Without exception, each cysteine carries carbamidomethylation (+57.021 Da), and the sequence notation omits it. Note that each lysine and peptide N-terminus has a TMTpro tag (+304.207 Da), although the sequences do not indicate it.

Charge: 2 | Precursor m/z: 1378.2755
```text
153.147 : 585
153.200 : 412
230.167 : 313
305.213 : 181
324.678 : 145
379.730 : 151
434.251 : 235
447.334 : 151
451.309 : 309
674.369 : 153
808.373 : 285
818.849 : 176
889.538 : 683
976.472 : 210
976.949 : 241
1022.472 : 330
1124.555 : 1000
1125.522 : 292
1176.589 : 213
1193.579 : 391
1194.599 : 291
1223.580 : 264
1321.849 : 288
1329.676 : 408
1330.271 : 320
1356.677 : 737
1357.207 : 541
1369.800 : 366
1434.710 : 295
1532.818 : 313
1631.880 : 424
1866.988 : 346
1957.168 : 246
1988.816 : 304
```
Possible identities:
#1 EMQDVDLAEVKPLVEK [90%]
Modifications: only the fixed ones
Chemical formula: C104[13C]21H210N22[15N]6O37S
Theoretical neutral mass: 2754.5659 Da
Mass error: -10.7 ppm
Share of listed intensity explained: 20%
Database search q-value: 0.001
Residues whose order the peaks leave open: M2-D4, V5-D6, L7-V10, P12-E15
Annotation:
m/z 1866.988: b11
m/z 1022.472: b6
m/z 451.309: y1
m/z 1434.710: b10
m/z 1321.849: y6
m/z 808.373: b4
m/z 434.251: b1
m/z 305.213: intact tag

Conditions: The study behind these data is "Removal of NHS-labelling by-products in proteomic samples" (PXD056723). The study covers Homo sapiens and Bos taurus. The sample: strain: Expi293; material: cell line tryptic peptides; treatment: Tris quench. The enzyme used for digestion was trypsin. Fragmentation: HCD; instrument: Orbitrap Ascend.